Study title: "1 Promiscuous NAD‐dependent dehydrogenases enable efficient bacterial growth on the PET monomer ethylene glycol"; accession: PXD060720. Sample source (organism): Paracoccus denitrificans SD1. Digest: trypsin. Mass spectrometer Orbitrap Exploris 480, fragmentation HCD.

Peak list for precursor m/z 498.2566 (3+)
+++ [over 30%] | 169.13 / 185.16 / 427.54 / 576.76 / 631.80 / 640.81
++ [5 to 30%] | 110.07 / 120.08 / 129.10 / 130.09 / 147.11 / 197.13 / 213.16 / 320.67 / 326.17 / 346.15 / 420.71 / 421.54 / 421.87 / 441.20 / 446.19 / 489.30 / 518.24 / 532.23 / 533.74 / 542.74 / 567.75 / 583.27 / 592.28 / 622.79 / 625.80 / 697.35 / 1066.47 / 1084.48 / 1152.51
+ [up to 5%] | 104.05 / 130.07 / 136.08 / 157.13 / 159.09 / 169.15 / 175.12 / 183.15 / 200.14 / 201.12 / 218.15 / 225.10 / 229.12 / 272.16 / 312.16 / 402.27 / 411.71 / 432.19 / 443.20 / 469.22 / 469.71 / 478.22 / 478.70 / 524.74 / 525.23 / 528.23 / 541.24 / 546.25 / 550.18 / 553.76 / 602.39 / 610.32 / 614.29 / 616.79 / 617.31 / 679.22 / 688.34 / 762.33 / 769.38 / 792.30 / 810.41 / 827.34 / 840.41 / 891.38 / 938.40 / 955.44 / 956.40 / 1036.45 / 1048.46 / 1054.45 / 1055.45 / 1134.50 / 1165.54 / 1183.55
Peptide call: VLPVEDAEISALAK, carrying a calcium ion in place of two protons (+37.947 Da) at an undetermined site
P(correct): 0.90
Other candidates: n/a
Source protein: Dihydrolipoyl dehydrogenase (Pden_0611, A1AZM9)
Protein's organism: Paracoccus denitrificans
Annotation:
147.11,y1
218.15,y2
402.27,y4
489.30,y5
602.39,y6
769.38,y7
840.41,y8
420.71,y8++
955.44,y9
478.22,y9++
1084.48,y10
542.74,y10++
1183.55,y11
592.28,y11++
640.81,y12++
427.54,y12+++
697.35,y13++
213.16,b2
891.38,b8
129.10,y1-H2O
130.09,y1-NH3
200.14,y2-H2O
201.12,y2-NH3
411.71,y8-H2O++
469.22,y9-H2O++
469.71,y9-NH3++
1066.47,y10-H2O
533.74,y10-H2O++
1165.54,y11-H2O
583.27,y11-H2O++
631.80,y12-H2O++
688.34,y13-H2O++
185.16,a2
169.13,PV-CO internal
197.13,PV internal
229.12,VE internal
272.16,ISA internal
326.17,PVE internal
441.20,PVED internal
679.22,PVEDAE(ca) internal